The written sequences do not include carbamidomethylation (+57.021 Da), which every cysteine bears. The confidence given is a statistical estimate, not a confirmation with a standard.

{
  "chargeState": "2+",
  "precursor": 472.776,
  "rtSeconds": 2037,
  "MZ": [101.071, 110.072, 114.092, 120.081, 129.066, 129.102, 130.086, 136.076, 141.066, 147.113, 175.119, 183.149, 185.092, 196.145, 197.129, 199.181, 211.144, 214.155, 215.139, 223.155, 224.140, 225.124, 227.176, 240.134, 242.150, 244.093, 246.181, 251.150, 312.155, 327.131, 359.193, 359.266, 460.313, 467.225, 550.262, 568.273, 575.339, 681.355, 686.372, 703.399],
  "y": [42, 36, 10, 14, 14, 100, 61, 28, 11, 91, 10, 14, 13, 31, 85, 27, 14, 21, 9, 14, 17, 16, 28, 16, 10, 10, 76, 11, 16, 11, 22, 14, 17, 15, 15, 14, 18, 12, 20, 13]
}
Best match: QLQDTLVK (high, 99%)
Calculated mass: 943.5338 Da
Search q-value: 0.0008
From protein: Fibrinogen beta chain (FGB, F6PH38)
Residues: 115-122
Neutral mass: 943.537 Da
Order taken from the database: Q1-L2
Matched peaks:
101.071: a1
129.102: y1-H2O
130.086: y1-NH3
147.113: y1
197.129: internal-TL-H2O
214.155: a2
215.139: internal-TL
224.140: b2-H2O
225.124: b2-NH3
242.150: b2
244.093: internal-QD
246.181: y2
359.266: y3
460.313: y4
467.225: b4-H2O
568.273: b5-H2O
575.339: y5
681.355: b6-H2O
686.372: y6-NH3
703.399: y6

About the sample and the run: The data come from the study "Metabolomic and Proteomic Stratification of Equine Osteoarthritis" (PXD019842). Origin (species): Equus caballus. The sample: material: synovial fluid; extract: ProteoMiner depleted. Digestion was done with trypsin. Run on Q Exactive.